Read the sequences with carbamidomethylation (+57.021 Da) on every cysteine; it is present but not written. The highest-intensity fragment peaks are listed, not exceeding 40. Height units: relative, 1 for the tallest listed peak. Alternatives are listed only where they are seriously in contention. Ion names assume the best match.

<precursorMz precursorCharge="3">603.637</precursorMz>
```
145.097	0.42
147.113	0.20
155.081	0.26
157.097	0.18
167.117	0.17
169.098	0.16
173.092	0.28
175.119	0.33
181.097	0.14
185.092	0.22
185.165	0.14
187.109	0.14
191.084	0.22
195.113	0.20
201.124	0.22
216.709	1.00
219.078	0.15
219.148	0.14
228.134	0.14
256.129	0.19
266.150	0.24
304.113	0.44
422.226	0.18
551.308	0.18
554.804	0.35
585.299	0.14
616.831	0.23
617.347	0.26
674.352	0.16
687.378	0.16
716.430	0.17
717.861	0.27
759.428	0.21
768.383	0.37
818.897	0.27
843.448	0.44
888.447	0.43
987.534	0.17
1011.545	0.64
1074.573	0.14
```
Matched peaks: 175.119 [y(1) +R]; 551.308 [y(10)++]; 616.831 [y(11)++ +M]; 674.352 [y(12)++ +D]; 717.861 [y(13)++ +S]; 768.383 [y(14)++ +T]; 818.897 [y(15)++ +T]; 173.092 [b(2) +AT]; 155.081 [b(2)-H2O]; 256.129 [b(3)-H2O]; 145.097 [a(2)]; 304.113 [int TSD]
Suggested sequence: ATTTSDMVAEVGPAFRR - strong
Modified residues: none | Elemental formula: C76H125N23O26S | Calculated monoisotopic mass: 1807.8887 Da | Backbone bonds with an ion: 7 of 16 | Protein match: ATP-dependent (S)-NAD(P)H-hydrate dehydratase (NAXD, E1BNQ4) | Taxon: Bos taurus | Order not shown by the fragments: A1-T2, V8-R16

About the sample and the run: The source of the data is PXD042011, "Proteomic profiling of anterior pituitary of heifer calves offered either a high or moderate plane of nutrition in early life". Sample: Bos taurus. Conditions of this sample: material: anterior pituitary; time: 21 weeks of age. enzyme=trypsin. Tandem mass spectra were obtained on Q Exactive HF by means of HCD fragmentation.